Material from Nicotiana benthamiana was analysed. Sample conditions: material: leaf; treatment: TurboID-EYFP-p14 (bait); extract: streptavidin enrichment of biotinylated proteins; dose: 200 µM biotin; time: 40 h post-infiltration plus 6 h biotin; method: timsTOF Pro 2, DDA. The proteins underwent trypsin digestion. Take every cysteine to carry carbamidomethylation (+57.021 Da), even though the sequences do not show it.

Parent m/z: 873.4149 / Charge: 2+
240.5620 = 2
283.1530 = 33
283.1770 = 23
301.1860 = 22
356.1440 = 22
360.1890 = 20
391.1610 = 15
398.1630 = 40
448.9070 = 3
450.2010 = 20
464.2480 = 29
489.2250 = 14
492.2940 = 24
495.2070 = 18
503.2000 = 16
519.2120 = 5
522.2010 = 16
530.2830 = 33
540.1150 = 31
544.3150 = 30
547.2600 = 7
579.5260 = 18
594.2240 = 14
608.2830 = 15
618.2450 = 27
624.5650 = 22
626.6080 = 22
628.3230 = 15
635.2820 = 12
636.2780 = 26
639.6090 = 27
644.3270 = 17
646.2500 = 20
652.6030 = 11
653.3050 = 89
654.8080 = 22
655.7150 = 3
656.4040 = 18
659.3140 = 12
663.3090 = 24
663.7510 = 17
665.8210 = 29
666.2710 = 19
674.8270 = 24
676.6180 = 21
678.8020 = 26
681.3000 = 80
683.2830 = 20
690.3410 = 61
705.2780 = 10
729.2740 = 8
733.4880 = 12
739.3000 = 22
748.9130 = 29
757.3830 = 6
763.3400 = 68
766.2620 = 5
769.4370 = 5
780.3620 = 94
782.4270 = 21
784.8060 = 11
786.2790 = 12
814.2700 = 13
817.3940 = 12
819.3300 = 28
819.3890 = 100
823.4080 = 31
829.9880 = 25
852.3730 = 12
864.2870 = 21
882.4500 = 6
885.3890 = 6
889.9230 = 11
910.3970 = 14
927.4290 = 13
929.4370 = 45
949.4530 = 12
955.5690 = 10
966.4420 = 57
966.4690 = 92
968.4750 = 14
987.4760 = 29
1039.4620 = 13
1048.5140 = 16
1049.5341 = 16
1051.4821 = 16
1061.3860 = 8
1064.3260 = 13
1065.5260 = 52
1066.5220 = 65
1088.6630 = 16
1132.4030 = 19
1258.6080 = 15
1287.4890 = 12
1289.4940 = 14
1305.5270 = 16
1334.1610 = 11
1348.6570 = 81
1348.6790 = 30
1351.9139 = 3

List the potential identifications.
(pyro)-QTANPWVFEPEYPGK
Reliability: confident, 99%

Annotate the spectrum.
283.1770,y3-H2O
301.1860,y3
356.1440,int(EPE)
398.1630,b4
464.2480,y4
653.3050,a6
659.3140,int(PWVFE)
665.8210,y11-H2O²⁺
674.8270,y11²⁺
681.3000,b6
690.3410,y6
763.3400,b7-NH3
780.3620,b7
819.3890,y7
910.3970,b8-NH3
927.4290,b8
966.4690,y8
1039.4620,b9-NH3
1048.5140,y9-NH3
1065.5260,y9
1066.5220,y9+i
1348.6570,y11

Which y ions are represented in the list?
y3, y4, y6, y7, y8, y9 and y11.

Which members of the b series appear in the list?
b4, b6, b7 and b8.